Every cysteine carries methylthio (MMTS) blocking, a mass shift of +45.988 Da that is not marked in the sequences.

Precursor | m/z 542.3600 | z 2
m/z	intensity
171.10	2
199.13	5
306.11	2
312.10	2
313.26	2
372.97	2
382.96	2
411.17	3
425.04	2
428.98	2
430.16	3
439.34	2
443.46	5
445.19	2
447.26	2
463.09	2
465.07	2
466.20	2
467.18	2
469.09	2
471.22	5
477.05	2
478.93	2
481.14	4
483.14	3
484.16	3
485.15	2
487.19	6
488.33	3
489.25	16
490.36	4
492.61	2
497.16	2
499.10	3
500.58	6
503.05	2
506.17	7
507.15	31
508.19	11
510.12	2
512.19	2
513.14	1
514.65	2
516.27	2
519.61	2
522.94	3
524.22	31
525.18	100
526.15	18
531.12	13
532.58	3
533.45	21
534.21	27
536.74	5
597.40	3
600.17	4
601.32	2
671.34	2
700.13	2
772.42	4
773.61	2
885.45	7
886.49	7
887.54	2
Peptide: VVLTALGGILK
Probability correct: 0.98
Lower-ranked matches: none
Mods: none | Molecular formula: C51H94N12O13 | Monoisotopic mass: 1082.7063 Da | Precursor mass error: -0.8 ppm | Matched intensity: 20% | Protein match: Myoglobin (MB, P68082) | Protein positions: 68-78 | Taxon: Equus caballus | Residues the ladder does not order: T4-A5, G8-K11
Labelled peaks:
m/z 199.13: b2+
m/z 430.16: y4+
m/z 466.20: b5-H2O+
m/z 484.16: b5+
m/z 487.19: y5+
m/z 533.45: precursor-H2O++
m/z 534.21: precursor-NH3++
m/z 597.40: b6+
m/z 772.42: y8+
m/z 773.61: y8+ M+1
m/z 885.45: y9+

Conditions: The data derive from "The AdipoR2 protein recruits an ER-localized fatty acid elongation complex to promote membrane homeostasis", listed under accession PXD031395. Species in the dataset: Caenorhabditis elegans and Homo sapiens. Conditions of this sample: material: whole worms; genotype: HA::PAQR-2 (endogenous tag); extract: anti-HA immunoprecipitate; method: Orbitrap Fusion, CID ion trap. The proteins were cleaved with trypsin. Ions fragmented via CID. Fragment tolerance: 0.5 m/z.